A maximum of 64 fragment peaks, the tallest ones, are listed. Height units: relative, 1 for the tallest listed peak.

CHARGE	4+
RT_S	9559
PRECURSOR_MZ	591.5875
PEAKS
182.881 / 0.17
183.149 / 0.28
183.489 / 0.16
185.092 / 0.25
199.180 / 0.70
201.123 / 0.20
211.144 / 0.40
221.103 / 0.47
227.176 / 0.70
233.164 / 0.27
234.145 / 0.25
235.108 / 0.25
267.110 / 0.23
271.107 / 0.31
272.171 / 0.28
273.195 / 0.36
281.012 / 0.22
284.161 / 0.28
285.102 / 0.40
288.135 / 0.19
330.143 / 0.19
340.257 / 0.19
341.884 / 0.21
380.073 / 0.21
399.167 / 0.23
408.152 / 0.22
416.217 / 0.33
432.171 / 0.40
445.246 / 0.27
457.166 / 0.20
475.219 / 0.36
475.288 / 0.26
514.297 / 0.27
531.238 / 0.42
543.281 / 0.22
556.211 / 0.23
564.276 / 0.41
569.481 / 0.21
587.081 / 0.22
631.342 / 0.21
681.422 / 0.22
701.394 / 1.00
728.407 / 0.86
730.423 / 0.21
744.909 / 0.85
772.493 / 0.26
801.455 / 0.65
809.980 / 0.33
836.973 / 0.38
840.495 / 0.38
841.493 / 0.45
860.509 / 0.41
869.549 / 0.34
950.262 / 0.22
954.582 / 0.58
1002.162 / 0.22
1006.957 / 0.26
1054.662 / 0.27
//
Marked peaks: 221.103 -> b2-CH4SO, 234.145 -> y2, 285.102 -> b2, 432.171 -> b3, 475.288 -> y4, 531.238 -> b4, 587.081 -> p-H2O 4+, 681.422 -> y13 2+, 772.493 -> y7, 809.980 -> y16 2+, 860.509 -> y17 2+, 869.549 -> y8, 1054.662 -> y10
First choice: M[+15.9949]HFVITGSLGHIGKPLAIQLSK (99%)
Mass error: +0.6 ppm; Matched intensity: 22%; Bond coverage: 11 of 21; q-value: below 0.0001; Source protein: NmrA-like domain-containing protein (CT1084, Q8KDG6); Protein positions: 1-22; Species: Chlorobaculum tepidum; Precursor neutral mass: 2362.321 Da; Stretches of unproven order: M1-H2, G7-L9, G10-I12, G13-K14, L16-I18, Q19-L20, S21-K22

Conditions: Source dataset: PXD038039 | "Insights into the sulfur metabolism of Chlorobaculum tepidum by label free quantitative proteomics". The sample under study is from Chlorobaculum tepidum TLS. Proteolysis was carried out with trypsin. Fragmentation used: HCD.